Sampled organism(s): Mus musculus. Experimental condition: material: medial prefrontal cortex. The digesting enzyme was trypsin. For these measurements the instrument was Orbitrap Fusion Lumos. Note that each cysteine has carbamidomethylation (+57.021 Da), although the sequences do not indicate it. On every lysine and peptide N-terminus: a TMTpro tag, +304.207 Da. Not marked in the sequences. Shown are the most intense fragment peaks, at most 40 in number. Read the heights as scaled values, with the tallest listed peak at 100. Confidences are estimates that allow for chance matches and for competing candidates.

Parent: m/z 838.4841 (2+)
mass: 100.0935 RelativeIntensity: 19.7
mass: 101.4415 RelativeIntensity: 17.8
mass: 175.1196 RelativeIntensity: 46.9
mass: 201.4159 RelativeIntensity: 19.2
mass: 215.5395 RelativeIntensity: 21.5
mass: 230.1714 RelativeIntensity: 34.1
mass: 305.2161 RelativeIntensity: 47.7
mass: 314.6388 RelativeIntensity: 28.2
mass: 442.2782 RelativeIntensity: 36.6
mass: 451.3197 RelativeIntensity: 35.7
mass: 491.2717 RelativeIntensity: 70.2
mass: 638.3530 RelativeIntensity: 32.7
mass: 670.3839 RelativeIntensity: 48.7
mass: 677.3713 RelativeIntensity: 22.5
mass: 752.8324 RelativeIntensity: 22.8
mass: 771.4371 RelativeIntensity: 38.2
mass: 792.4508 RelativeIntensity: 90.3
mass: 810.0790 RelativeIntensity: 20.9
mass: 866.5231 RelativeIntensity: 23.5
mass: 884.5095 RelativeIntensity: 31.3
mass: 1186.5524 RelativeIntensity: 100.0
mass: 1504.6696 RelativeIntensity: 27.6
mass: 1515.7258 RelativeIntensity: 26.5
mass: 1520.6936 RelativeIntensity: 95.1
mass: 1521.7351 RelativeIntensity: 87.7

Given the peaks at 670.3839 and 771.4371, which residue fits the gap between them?
Observed 101.0532, residue mass 101.0477, matched to threonine (T).

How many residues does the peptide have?
Peptide length = 9 residues.

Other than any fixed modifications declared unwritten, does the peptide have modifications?
No, there is none to report.

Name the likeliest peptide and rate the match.
HLDTIPEDK
Reliability: 0.99

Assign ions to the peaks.
305.2161 cleaved tag
442.2782 b1
451.3197 y1
670.3839 b3
677.3713 y3-H2O
771.4371 b4
792.4508 y4
884.5095 b5